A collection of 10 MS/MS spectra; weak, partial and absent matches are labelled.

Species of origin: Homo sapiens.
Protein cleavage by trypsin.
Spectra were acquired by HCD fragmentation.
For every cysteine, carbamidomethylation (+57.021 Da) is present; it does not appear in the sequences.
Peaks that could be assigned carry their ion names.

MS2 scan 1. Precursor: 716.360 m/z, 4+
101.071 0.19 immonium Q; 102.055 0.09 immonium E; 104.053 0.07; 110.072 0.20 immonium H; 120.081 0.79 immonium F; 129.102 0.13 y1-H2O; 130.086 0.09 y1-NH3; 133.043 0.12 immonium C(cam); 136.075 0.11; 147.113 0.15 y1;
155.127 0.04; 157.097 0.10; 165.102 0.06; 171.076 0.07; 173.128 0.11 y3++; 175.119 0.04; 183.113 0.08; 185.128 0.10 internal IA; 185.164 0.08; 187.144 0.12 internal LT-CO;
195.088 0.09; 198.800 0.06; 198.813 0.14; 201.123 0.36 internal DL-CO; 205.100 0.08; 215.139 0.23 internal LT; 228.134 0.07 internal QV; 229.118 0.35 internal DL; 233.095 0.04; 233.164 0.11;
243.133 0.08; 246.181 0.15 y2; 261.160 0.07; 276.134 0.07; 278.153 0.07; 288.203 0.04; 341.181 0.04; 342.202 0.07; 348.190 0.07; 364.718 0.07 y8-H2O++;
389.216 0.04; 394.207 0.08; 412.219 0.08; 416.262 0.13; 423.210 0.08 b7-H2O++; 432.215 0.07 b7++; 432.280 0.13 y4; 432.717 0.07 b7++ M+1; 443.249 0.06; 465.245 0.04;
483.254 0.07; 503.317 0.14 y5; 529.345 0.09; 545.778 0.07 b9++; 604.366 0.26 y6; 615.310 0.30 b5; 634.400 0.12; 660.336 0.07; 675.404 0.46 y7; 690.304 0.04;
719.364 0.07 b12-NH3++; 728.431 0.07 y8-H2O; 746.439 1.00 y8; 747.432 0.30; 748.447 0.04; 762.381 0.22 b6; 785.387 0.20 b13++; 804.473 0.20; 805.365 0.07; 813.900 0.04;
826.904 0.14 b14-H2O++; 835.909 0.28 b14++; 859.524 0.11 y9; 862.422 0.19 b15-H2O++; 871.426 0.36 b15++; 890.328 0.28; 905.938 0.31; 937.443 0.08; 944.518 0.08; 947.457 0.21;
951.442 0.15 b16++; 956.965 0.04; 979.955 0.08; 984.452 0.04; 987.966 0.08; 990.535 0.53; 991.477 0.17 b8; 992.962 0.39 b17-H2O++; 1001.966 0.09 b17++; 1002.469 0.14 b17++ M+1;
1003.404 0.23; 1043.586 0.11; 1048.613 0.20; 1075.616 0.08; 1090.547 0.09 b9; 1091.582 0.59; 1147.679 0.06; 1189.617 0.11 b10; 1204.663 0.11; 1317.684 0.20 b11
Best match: RDLTEFTQVVQHDTACTIAATASVVK isolated at M+1 - 90%
Elemental formula: C122H201N35O42S; Protein: BSD domain-containing protein 1 (BSDC1, Q9NW68)

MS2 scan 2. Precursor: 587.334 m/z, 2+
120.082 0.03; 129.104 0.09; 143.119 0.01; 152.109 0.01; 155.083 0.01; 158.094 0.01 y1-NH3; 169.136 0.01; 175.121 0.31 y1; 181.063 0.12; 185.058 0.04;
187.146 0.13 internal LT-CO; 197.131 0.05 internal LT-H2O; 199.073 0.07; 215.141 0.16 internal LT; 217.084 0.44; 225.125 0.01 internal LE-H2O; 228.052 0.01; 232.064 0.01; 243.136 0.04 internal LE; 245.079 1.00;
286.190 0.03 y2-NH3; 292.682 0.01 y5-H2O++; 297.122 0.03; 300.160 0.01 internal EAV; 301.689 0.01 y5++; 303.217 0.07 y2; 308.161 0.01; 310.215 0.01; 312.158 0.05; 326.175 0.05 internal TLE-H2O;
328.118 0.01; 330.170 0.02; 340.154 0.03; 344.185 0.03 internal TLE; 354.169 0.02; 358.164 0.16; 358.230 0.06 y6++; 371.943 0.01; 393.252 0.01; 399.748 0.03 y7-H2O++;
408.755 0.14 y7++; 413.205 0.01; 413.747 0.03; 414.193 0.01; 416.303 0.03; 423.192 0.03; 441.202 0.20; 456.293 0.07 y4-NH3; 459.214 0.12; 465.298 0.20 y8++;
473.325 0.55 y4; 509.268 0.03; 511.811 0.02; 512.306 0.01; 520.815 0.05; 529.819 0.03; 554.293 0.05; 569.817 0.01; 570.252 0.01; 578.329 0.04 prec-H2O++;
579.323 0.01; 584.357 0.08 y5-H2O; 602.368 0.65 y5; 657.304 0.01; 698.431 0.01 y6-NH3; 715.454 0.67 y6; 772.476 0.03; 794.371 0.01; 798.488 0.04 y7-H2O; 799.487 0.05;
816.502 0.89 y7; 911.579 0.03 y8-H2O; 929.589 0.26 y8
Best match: (carb)-NSLTLEAVKR - 90%
Elemental formula: C49H88N16O17; Protein: Phosphopentomutase (PGM2, Q96G03)

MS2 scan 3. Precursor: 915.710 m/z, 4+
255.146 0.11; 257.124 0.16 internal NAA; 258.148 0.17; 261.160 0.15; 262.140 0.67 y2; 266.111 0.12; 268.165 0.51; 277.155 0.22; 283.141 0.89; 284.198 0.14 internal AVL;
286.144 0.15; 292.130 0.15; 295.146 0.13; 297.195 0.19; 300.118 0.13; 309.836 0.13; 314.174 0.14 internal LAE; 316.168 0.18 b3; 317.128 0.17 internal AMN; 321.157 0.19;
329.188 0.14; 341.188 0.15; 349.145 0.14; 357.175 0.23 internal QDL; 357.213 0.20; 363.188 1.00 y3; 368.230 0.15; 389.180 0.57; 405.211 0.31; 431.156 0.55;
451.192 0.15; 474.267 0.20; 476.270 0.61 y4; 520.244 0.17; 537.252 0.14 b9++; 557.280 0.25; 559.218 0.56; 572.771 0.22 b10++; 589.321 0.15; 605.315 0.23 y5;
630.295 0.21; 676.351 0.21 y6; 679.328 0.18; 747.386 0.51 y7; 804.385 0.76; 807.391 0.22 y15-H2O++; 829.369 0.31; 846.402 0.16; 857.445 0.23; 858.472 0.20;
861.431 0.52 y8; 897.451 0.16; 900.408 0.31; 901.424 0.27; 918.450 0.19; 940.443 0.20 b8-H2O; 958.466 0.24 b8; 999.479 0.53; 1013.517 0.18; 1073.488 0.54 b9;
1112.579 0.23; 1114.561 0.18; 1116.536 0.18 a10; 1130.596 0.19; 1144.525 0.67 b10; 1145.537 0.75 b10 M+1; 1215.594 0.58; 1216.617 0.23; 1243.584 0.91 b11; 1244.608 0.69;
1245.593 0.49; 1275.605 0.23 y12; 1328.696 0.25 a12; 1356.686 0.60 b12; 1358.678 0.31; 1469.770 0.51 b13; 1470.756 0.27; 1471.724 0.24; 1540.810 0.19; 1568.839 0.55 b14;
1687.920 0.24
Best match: MLAEDELRDAVLLVFANKQDLPN(deam)AMNAAEITDK - 65% or MLAEDELRDAVLLVFAN(deam)KQDLPNAMNAAEITDK - 15% or MLAEDELRDAVLLVFANKQ(deam)DLPNAMNAAEITDK - 10%

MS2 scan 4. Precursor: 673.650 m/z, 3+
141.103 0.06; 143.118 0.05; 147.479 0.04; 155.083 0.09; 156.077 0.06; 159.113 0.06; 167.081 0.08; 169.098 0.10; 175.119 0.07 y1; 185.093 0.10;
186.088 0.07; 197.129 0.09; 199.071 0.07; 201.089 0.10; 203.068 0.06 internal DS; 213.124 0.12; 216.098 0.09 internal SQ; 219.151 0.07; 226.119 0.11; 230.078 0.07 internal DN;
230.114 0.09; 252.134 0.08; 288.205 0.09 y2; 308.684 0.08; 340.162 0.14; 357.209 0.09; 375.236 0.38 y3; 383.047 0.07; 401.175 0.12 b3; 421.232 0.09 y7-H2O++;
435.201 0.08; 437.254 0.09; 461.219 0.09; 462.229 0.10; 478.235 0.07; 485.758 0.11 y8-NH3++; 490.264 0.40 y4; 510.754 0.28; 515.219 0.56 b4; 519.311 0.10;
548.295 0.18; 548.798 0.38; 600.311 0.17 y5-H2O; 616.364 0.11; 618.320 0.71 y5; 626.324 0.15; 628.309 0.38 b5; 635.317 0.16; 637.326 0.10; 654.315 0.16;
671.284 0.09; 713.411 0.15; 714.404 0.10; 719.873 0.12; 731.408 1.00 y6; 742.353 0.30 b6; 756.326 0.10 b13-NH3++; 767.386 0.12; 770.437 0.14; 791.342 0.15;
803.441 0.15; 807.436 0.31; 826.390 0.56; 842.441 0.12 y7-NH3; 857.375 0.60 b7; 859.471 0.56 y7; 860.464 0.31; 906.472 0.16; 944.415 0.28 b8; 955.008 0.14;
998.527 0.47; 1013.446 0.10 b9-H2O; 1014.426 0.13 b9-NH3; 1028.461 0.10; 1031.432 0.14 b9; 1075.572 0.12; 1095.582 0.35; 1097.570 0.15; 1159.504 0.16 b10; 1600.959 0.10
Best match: REDNLNDSSQQLQDSLR isolated at M+1 - 65% or REDNLNDSSQQ(deam)LQDSLR - 20%
Protein: ELKS/Rab6-interacting/CAST family member 1 (ERC1, Q8IUD2)

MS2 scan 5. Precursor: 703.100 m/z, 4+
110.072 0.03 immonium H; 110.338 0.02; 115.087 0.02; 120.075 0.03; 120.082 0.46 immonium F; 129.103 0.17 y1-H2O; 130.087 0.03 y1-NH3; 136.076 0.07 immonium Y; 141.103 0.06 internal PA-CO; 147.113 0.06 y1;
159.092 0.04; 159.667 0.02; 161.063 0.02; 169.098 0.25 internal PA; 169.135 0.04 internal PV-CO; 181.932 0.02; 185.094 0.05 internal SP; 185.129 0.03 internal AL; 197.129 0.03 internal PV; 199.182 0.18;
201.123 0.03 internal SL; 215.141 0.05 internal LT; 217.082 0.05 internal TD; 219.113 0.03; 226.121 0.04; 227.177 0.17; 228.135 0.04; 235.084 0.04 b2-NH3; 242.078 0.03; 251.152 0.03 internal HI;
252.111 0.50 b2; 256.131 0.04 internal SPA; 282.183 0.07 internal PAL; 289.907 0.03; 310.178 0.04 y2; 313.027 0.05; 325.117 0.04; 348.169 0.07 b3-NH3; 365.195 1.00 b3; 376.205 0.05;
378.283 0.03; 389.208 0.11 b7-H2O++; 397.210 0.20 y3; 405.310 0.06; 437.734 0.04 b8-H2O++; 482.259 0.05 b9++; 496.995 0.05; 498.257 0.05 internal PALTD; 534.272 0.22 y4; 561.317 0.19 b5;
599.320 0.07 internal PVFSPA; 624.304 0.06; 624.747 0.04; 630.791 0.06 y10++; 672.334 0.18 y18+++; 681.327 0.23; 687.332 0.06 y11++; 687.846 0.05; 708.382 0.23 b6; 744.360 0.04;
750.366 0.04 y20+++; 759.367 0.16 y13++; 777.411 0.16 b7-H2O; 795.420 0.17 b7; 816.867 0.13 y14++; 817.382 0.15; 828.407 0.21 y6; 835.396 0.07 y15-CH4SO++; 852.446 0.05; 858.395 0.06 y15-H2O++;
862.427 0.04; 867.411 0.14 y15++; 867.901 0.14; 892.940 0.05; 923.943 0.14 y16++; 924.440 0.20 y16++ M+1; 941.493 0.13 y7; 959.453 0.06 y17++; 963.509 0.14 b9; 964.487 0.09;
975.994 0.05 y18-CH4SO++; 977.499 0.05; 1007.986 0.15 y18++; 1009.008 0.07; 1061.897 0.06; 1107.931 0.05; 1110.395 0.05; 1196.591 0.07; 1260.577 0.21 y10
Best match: NHIPVFSPALTDGSLGDM(ox)IFFHSYK - 99%
Elemental formula: C130H189N31O37S; Protein: Deoxyhypusine synthase (DHPS, P49366)

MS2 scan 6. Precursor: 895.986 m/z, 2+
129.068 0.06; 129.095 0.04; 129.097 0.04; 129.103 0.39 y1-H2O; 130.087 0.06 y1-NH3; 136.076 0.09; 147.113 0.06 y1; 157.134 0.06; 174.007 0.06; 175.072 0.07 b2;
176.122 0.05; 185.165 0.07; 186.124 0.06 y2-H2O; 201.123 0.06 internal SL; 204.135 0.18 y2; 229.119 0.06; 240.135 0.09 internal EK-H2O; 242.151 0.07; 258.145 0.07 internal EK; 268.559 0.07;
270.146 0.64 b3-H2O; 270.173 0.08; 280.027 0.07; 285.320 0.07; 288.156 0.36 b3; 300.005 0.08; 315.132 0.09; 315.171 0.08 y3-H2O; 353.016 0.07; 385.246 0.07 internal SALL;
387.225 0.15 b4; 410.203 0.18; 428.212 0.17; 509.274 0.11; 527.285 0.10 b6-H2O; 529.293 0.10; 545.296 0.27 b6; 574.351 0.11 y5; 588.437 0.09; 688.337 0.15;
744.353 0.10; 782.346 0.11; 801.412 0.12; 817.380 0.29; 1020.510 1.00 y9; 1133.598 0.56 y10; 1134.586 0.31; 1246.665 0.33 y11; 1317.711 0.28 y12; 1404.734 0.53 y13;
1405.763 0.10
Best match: SSLVSALLGEMEKLEGK - 99%
Elemental formula: C77H135N19O27S; Protein: ATP-binding cassette sub-family C member 3 (ABCC3, O15438)

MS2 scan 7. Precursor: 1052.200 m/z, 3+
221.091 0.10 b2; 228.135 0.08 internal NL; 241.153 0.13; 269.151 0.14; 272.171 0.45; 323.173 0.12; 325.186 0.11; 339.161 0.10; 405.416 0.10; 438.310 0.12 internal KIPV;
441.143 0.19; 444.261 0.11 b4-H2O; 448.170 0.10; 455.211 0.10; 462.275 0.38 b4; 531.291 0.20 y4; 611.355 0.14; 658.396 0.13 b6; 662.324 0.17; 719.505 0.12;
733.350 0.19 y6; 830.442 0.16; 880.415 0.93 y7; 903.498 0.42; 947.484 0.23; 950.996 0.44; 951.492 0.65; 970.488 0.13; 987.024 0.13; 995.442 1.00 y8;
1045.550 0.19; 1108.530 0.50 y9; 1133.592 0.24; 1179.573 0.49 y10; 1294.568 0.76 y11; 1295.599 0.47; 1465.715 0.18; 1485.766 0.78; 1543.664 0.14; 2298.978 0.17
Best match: GYKIPVIENLGATLDQFDAIDFSDNEIR isolated at M+1 - 90%
Elemental formula: C141H217N35O47; Protein: U2 small nuclear ribonucleoprotein A' (SNRPA1, P09661)

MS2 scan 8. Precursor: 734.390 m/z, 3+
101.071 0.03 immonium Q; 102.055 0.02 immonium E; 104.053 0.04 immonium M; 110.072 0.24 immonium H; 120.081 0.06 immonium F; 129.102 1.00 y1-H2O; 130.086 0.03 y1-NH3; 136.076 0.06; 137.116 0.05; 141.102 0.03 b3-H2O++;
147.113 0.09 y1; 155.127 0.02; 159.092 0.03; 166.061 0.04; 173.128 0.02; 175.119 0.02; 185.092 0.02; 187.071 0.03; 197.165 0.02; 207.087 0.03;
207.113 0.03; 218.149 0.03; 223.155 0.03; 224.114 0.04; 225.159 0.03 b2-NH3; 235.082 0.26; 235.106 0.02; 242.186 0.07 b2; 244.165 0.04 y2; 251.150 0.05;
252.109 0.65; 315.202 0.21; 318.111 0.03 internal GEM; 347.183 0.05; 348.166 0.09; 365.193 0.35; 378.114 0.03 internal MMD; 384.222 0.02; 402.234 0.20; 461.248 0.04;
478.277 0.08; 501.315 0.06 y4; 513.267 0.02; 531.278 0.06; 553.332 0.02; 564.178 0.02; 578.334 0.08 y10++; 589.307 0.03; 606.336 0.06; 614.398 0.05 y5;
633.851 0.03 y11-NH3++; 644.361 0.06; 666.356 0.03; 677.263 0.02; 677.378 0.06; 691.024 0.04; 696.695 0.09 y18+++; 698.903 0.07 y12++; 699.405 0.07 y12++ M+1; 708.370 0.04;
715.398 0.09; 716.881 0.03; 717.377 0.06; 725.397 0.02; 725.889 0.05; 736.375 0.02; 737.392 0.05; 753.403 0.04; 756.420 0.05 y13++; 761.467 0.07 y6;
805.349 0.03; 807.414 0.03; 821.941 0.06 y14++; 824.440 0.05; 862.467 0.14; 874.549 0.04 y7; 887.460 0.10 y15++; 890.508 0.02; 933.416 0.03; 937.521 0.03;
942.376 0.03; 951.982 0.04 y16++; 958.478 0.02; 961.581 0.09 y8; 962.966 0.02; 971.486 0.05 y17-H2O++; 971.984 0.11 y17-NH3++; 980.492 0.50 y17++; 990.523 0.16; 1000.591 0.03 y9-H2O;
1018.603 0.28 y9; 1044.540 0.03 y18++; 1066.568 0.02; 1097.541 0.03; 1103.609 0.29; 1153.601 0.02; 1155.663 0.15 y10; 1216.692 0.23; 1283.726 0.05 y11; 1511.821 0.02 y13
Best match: LKGEMMDLQHGSLFLRTPK - 99%
Elemental formula: C97H161N27O27S2; Protein: L-lactate dehydrogenase A chain (LDHA, P00338)

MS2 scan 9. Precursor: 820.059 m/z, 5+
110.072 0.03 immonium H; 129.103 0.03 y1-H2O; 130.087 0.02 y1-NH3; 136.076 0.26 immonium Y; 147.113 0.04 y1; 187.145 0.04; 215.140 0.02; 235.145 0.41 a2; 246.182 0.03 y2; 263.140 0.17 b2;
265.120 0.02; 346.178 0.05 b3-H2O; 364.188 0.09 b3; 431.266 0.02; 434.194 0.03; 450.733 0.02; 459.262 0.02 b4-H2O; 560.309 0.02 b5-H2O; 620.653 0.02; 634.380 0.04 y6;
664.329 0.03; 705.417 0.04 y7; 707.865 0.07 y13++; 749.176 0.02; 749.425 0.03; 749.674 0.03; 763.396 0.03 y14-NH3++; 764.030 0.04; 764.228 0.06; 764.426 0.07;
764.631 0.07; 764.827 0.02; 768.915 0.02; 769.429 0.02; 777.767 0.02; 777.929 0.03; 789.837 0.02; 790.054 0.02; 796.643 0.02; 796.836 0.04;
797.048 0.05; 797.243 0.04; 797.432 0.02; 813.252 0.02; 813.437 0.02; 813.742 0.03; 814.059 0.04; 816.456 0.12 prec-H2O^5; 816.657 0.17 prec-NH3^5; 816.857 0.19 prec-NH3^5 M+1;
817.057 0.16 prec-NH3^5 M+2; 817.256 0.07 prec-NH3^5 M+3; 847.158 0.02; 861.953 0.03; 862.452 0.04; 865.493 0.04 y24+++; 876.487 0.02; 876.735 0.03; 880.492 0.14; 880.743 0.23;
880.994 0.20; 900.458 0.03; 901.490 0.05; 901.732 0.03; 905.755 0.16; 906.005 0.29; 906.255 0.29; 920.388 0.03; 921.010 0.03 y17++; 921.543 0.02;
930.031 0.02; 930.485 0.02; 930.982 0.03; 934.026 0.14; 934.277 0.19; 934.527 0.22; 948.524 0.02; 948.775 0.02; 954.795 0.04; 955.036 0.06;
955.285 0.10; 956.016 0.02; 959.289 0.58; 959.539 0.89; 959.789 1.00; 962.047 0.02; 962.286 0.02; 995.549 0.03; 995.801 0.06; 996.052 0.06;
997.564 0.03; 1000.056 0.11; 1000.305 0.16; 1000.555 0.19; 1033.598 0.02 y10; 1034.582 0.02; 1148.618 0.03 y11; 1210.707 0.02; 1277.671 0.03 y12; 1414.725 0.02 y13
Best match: VYTITPLLSDNREKRGLALDGKLKHEDTNLASSTIVK - 90%
Elemental formula: C179H303N51O58; Protein: Beta-arrestin-2 (ARRB2, P32121)

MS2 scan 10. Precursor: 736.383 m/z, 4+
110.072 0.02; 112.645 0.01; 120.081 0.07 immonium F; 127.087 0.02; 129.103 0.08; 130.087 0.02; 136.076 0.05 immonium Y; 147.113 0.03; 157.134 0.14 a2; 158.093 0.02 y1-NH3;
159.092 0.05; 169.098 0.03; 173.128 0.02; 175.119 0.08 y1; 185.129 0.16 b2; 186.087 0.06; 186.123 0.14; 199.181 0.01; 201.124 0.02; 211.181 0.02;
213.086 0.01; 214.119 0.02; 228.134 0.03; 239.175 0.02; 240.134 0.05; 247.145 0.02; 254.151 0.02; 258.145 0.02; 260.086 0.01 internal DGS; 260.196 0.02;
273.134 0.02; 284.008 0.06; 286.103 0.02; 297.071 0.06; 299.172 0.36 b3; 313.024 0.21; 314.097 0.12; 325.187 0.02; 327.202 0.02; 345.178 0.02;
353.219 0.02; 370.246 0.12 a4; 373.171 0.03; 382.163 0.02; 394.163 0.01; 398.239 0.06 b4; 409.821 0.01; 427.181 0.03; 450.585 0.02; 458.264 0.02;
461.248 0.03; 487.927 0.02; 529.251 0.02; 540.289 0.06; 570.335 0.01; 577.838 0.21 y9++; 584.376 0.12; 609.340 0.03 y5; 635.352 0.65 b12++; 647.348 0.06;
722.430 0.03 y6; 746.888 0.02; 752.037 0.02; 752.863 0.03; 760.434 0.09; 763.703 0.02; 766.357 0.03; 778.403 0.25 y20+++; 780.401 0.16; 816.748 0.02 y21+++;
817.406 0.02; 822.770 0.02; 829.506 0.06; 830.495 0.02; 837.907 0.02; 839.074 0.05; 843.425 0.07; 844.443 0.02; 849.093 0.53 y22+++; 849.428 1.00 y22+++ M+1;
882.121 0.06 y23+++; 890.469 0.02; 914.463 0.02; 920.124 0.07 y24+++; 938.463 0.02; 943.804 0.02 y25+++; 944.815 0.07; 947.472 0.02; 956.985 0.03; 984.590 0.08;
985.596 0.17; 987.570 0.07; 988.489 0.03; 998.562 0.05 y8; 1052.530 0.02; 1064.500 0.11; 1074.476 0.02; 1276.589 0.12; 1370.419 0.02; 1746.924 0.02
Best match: LANVPDGSFLVRDSSDDRYLLSLSFR - 90%
Elemental formula: C130H204N36O42; Protein: Suppressor of cytokine signaling 6 (SOCS6, O14544)